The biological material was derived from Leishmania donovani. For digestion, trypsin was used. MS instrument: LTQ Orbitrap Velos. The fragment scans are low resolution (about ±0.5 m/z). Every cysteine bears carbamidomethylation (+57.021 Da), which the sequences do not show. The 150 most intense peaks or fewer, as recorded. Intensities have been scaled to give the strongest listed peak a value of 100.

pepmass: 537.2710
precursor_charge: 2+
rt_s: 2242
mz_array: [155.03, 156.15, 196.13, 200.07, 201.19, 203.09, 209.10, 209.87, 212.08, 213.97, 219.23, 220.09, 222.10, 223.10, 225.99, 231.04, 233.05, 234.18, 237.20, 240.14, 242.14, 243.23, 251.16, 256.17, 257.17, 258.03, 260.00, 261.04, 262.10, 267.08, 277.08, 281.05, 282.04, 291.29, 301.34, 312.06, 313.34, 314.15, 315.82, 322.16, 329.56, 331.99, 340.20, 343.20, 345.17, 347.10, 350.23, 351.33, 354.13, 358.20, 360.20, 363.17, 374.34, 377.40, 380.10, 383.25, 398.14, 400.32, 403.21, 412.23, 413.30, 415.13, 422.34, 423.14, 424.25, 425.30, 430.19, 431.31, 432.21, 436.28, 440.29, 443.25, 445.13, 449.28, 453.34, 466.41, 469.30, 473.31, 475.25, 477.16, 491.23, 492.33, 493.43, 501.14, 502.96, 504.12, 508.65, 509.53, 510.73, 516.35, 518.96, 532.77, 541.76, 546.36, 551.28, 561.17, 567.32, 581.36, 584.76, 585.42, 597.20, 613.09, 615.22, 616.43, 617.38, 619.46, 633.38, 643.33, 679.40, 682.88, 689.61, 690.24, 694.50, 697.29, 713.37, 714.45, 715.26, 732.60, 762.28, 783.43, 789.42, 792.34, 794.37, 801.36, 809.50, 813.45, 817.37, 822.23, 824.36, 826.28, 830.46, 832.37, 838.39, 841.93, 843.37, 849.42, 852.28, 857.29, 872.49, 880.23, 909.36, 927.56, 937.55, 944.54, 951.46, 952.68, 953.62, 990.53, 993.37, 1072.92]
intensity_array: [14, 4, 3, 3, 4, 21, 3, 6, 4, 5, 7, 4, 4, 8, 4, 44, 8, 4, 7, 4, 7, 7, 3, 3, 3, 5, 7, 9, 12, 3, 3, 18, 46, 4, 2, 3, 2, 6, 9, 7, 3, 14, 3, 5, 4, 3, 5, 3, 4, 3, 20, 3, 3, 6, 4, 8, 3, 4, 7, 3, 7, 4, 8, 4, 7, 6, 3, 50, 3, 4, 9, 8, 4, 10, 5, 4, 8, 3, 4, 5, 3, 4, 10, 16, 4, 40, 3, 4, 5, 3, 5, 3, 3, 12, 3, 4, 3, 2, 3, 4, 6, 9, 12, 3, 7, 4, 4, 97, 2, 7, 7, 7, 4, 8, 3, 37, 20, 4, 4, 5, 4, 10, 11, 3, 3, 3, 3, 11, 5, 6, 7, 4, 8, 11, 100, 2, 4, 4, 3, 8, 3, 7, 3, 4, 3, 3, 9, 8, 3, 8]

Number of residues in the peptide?
11 residues long.

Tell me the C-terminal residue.
The residue is lysine (K).

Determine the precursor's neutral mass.
1072.527 Da. Working: subtract the proton mass 1.00728 from the m/z, then multiply by 2.

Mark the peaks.
y3 at 291.29, y5 at 449.28, y6 at 546.36, y7 at 643.33, y8 at 714.45, y9 at 843.37, y9++ at 422.34, b2 at 231.04, b3 at 360.20, b4 at 431.31, b8 at 783.43, b10 at 927.56, y4-NH3 at 345.17, a2 at 203.09, a4 at 403.21, y8 isotope at 715.26

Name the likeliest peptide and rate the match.
VMEAPPSAGSK [very strong, 99%]

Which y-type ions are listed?
y3, y5, y6, y7, y8 and y9.

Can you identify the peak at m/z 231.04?
m/z 231.04 is labelled b2, which refers to the first 2 residues (VM), charge 1+.